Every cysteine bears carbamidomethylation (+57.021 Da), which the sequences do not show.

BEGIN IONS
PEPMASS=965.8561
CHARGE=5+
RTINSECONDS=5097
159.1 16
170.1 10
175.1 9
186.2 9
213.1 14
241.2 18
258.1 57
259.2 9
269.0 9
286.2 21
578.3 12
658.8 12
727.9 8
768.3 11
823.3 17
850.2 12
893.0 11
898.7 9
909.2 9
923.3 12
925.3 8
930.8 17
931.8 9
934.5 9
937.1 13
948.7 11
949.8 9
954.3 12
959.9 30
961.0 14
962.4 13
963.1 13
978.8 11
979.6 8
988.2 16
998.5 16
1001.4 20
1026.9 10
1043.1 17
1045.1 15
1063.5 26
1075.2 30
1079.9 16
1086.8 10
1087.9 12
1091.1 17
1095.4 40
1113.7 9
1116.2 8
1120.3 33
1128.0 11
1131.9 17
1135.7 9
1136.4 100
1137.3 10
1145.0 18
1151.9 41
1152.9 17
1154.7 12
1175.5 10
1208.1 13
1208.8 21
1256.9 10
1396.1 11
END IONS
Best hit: WVYQM(ox)TPHDEWDFDGINEMILTDQKFDGKDRPLLTHFDR (confidence 55%) / WVYQMTPHDEWDFDGINEM(ox)ILTDQKFDGKDRPLLTHFDR (confidence 35%)
Precursor neutral mass: 4824.244 Da
Marked peaks for the leading candidate:
159.1  imm(W)
175.1  y1+
258.1  a2+
286.2  b2+
727.9  y12++
768.3  y19+++
923.3  y15++
930.8  y23+++
998.5  y8+
1095.4  y18++
1151.9  y19++
1154.7  y9+
1208.1  y20++

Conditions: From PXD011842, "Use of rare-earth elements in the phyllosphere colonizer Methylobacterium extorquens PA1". The origin of the sample is Methylorubrum extorquens PA1. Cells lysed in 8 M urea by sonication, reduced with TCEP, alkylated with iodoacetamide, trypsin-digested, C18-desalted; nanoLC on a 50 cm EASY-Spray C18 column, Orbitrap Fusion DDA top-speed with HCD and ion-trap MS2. Experimental condition: strain: PA1; material: bacterial cells; setting: in planta (Arabidopsis thaliana phyllosphere). Enzyme: trypsin. Instrument used: Orbitrap Fusion. Fragmentation used: HCD. MS2 resolution: low (0.5 m/z tolerance).